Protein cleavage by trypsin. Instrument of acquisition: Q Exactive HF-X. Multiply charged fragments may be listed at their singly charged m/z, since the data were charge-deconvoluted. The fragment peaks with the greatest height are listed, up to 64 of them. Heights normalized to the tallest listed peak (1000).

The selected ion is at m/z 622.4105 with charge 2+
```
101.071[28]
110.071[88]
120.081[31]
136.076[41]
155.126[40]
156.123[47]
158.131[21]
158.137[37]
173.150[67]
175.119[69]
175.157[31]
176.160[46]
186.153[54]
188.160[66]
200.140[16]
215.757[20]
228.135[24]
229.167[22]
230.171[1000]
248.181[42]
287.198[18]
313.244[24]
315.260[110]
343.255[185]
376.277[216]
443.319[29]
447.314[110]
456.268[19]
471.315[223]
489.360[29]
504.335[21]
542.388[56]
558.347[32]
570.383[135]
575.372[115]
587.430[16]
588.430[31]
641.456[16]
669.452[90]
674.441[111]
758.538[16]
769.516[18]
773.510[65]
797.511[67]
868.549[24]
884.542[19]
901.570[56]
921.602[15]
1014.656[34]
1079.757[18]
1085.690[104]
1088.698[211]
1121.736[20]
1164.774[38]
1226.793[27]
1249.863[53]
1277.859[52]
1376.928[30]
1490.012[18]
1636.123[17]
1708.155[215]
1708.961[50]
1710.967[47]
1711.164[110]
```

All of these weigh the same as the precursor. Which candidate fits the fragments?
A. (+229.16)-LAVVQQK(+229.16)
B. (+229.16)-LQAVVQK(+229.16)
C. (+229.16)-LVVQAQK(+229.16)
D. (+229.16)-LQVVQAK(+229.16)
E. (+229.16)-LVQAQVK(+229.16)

Option D.

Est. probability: 99%
What each peak is: intact tag at 230.171, b2 at 471.315, y1 at 376.277, b1 at 343.255, b3 at 570.383, y3 at 575.372, y4 at 674.441, y2 at 447.314, a1 at 315.260, b4 at 669.452, b5 at 797.511, y5 at 773.510, a3 at 542.388, y6 at 901.570, y3-NH3 at 558.347, a2 at 443.319, imm Q at 101.071, b6 at 868.549, y6-NH3 at 884.542, a5 at 769.516, a4 at 641.456